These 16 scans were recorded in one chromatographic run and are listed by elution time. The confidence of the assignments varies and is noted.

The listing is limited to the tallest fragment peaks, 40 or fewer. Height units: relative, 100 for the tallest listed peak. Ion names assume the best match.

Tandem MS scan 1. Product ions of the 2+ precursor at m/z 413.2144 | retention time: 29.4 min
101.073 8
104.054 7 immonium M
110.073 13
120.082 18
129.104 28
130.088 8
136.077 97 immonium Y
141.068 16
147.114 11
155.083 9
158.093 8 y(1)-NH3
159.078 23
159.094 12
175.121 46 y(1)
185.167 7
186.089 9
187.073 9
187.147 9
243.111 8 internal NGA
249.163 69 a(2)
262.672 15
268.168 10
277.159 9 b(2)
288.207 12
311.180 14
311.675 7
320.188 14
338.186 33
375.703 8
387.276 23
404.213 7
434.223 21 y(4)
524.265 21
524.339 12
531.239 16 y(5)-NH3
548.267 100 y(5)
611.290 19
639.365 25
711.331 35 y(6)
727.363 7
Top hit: LYNGAMR with an M+1 precursor (prob. 0.95)
Modified residues: none; Monoisotopic mass: 823.4011 Da; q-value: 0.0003

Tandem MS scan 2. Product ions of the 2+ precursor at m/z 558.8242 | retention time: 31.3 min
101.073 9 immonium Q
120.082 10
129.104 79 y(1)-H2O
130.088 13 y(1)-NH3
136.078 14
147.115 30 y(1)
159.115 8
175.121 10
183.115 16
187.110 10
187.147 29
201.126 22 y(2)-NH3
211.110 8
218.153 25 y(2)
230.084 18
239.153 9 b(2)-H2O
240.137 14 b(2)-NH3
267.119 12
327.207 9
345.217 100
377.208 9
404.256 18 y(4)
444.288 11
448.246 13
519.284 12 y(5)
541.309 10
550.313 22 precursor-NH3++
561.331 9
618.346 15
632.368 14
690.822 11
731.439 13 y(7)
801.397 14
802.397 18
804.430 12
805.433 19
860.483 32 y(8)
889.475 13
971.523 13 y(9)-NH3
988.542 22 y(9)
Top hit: KQELVDSVAK (prob. 0.99)
Modified residues: none; Monoisotopic mass: 1115.6186 Da; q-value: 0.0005; Organism: Leuconostoc gelidum; Cleavage: one end was not made by the enzyme

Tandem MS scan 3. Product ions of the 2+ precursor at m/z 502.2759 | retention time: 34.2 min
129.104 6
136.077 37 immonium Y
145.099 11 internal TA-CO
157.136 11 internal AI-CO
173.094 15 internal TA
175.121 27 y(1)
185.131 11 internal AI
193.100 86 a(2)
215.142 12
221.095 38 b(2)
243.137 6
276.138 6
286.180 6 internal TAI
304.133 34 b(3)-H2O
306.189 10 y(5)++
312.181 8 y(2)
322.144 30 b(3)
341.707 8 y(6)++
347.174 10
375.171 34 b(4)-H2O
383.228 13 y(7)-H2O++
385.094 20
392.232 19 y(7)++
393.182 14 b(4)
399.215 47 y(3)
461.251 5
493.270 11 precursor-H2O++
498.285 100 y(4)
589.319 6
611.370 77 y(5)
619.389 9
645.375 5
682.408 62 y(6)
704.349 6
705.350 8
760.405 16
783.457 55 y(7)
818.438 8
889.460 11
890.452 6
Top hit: GYTAIVSHR (prob. 0.99)
Modified residues: none; Monoisotopic mass: 1002.5247 Da; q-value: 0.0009; Cleavage: one end was not made by the enzyme

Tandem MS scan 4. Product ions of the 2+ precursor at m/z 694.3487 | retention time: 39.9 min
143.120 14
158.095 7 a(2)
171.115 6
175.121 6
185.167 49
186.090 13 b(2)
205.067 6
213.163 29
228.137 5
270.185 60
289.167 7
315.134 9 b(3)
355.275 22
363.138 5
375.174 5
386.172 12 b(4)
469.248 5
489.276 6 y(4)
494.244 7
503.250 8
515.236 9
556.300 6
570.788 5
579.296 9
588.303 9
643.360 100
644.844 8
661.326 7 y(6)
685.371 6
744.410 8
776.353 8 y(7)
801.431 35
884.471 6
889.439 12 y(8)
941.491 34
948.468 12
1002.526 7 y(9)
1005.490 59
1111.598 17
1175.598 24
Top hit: NAEAILDGN[Deamidated]NVEK (prob. 0.60) / NAEAIIDGN[Deamidated]NVEK (prob. 0.25)
These differ only by I and L, which have the same mass.

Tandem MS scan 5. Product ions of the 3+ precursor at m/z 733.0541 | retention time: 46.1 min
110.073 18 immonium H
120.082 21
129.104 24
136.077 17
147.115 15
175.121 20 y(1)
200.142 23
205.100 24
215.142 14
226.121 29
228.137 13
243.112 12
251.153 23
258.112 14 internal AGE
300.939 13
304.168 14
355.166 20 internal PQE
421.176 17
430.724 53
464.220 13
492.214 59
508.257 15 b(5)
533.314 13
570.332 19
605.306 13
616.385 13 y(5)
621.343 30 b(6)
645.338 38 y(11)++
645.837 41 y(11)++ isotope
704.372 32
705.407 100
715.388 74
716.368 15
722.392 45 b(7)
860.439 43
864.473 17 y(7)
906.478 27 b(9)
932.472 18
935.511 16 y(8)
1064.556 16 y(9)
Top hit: HAGELLTPSPQEATM[Oxidation]TNLIR with an M+2 precursor (prob. 0.90)
Modified residues: oxidation on M15; Monoisotopic mass: 2194.1052 Da; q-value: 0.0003; Organism: Leuconostoc gelidum

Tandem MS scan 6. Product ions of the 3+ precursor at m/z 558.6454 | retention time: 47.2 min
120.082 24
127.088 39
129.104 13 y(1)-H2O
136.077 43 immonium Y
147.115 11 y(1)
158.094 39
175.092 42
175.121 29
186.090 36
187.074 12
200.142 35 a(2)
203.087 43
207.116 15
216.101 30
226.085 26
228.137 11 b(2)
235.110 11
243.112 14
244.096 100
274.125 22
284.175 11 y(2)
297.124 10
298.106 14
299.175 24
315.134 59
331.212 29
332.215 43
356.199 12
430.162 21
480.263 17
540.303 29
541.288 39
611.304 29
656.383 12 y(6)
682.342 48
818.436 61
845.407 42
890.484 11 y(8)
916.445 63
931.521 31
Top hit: NLNQLSLAYATTVHK with an M+1 precursor (prob. 0.65)

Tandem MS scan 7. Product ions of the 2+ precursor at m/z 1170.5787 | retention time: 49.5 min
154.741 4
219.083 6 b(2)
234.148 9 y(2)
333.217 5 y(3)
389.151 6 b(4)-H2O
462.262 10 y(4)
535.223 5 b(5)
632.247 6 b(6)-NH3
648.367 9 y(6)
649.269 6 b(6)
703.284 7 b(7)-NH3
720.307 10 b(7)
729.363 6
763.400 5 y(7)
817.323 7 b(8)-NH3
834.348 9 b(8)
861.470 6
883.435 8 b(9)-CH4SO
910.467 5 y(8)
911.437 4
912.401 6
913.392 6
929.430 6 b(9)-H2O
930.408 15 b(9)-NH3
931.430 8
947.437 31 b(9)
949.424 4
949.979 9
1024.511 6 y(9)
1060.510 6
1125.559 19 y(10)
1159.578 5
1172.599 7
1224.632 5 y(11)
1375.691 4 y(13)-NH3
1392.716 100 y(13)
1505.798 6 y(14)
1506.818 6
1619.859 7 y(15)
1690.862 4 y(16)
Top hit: AM[Oxidation]STQNANIPAVTNFDSVEVSK with an M+1 precursor (prob. 0.99)
Modified residues: oxidation on M2; Monoisotopic mass: 2338.1111 Da; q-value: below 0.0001; Organism: Leuconostoc gelidum

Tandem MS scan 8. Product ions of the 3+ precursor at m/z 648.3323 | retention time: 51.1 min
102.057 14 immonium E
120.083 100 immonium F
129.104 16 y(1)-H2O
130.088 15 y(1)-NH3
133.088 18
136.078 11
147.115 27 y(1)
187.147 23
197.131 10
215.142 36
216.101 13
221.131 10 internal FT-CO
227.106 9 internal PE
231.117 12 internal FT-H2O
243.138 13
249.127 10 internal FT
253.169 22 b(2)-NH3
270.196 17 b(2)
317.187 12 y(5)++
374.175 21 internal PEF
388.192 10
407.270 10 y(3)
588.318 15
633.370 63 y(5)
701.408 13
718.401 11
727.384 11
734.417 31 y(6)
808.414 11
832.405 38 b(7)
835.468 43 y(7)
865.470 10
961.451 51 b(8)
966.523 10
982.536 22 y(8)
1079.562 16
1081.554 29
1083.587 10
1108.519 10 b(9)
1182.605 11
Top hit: LRW[Oxidation]STGDEFTTPEFIK (prob. 0.70)

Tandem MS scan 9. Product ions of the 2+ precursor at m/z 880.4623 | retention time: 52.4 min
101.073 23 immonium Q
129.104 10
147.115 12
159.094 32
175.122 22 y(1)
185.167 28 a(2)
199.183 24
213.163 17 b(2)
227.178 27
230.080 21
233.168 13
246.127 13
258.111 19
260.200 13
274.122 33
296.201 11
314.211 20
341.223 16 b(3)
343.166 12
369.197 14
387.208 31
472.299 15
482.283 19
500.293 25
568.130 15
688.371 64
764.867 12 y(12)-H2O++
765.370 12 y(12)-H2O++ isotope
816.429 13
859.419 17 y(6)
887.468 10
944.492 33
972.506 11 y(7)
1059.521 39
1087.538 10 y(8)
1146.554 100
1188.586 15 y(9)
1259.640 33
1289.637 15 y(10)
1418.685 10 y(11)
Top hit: IVQETTDINM[Oxidation]YFIR with an M+1 precursor (prob. 0.90)
Modified residues: oxidation on M10; Monoisotopic mass: 1757.8658 Da; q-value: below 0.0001

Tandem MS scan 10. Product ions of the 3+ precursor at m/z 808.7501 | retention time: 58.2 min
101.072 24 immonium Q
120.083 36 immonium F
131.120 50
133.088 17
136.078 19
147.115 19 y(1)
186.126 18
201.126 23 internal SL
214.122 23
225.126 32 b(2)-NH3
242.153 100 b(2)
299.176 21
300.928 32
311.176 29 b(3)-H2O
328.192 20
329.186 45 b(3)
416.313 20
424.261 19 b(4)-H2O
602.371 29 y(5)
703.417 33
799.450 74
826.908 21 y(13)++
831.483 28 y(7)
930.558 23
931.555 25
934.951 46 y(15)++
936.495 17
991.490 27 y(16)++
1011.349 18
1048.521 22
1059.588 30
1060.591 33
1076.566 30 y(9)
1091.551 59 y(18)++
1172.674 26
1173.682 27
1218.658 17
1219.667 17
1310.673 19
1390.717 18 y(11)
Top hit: IQSLITDFDWQNMTQADLRK with an M+1 precursor (prob. 0.99)
Modified residues: none; Monoisotopic mass: 2422.1951 Da; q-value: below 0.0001; Organism: Leuconostoc gelidum

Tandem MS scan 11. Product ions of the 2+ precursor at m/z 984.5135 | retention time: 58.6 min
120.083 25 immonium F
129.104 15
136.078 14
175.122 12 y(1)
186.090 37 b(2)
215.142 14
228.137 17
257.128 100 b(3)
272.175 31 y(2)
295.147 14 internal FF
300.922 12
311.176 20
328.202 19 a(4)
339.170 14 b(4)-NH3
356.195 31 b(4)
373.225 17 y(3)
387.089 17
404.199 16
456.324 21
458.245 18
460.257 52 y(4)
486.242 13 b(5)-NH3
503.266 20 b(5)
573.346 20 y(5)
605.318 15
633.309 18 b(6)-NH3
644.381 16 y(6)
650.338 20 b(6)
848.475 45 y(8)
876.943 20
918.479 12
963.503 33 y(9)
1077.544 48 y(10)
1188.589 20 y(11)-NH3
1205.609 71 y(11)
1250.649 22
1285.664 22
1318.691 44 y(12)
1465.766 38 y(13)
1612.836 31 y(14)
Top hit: ANAVFFIQNN[Deamidated]GFAISTPR (prob. 0.99)
Modified residues: deamidation on N10; Monoisotopic mass: 1966.9901 Da; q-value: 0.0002

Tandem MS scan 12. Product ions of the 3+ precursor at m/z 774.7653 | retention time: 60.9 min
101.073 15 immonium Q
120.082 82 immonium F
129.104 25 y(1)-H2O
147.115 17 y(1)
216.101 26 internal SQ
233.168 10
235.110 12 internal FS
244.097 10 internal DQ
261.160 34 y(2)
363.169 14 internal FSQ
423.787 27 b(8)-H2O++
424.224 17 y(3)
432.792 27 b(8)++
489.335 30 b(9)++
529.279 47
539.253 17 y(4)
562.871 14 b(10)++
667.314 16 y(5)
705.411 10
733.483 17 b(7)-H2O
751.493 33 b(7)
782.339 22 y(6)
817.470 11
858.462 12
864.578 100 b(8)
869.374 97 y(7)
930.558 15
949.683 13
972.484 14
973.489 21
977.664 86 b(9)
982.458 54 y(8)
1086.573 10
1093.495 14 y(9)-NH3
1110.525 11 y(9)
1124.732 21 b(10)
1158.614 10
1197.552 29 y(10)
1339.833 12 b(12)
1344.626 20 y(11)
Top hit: LVRPALTLIFSQLSDQDYNK with an M+1 precursor (prob. 0.99)
Modified residues: none; Monoisotopic mass: 2320.2427 Da; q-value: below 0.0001

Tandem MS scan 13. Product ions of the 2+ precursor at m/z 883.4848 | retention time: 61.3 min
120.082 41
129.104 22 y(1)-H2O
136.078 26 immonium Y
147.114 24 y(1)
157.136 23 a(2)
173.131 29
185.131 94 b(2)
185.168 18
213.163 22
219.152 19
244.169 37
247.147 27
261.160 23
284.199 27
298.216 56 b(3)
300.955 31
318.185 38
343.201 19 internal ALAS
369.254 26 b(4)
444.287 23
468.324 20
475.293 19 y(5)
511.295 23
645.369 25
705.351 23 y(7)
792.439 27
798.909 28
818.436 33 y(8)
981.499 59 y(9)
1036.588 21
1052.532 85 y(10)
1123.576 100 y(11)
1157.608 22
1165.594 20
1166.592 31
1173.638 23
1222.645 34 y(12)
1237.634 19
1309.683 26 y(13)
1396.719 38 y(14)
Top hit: IALASSVAAYLDDAASVK with an M+1 precursor (prob. 0.99)
Modified residues: none; Monoisotopic mass: 1763.9305 Da; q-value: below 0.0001

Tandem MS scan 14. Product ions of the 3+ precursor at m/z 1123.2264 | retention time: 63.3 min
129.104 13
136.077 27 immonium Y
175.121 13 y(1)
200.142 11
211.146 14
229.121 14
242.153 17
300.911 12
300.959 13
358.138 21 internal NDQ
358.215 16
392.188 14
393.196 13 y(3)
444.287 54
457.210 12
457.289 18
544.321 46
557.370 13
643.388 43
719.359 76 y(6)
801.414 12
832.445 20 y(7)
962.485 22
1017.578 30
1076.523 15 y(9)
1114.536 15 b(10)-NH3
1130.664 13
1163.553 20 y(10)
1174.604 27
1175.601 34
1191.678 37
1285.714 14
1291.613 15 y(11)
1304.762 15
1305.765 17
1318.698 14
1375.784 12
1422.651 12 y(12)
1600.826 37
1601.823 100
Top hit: YINDQTNGKPVLEVLQMMQSDELPTQMSR with an M+2 precursor (prob. 0.40) / YIN[Deamidated]DQTNGKPVLEVLQMMQSDELPTQMSR with an M+1 precursor (prob. 0.30) / YINDQTN[Deamidated]GKPVLEVLQMMQSDELPTQMSR with an M+1 precursor (prob. 0.20)
The 1 Da shift has two readings: isotope or deamidation.
Organism: Leuconostoc gelidum

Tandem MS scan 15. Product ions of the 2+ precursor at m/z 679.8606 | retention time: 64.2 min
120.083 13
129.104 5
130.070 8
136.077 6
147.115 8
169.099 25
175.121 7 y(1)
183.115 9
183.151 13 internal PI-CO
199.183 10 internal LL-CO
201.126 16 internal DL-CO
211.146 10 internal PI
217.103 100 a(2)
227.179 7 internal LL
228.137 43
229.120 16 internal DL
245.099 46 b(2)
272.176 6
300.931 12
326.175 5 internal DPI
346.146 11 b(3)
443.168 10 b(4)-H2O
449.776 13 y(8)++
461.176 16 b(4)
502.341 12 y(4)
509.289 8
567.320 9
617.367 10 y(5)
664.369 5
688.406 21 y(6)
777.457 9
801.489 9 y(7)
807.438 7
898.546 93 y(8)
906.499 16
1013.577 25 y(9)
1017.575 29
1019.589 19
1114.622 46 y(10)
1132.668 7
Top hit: [Delta:H(2)C(2)]-SMTDPIADLLTR (prob. 0.60)

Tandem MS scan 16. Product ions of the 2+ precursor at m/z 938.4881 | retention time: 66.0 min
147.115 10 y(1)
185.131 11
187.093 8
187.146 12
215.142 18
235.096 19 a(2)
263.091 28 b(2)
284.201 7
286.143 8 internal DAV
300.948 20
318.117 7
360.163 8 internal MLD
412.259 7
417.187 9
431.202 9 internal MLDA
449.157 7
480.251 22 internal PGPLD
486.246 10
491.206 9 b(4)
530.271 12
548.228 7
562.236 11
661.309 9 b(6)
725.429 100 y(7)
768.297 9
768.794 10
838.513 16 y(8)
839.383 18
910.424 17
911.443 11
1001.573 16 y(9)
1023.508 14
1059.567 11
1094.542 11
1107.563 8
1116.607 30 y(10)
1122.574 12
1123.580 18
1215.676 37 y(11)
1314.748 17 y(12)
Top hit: MMLDAVVDYLPGPLDVK (prob. 0.90)
Modified residues: none; Monoisotopic mass: 1874.9522 Da; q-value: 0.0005; Cleavage: one end was not made by the enzyme

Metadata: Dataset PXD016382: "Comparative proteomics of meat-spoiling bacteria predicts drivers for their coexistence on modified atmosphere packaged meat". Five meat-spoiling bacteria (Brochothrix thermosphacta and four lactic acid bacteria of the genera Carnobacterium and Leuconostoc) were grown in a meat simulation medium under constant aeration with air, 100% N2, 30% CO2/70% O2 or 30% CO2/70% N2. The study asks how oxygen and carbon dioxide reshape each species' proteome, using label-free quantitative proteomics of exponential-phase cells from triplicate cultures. Recorded for this sample: material: bacterial cells; medium: meat simulation medium; time: exponential growth phase. The proteins underwent trypsin digestion. Mass spectrometer: Q Exactive HF-X. Fragmentation method: HCD.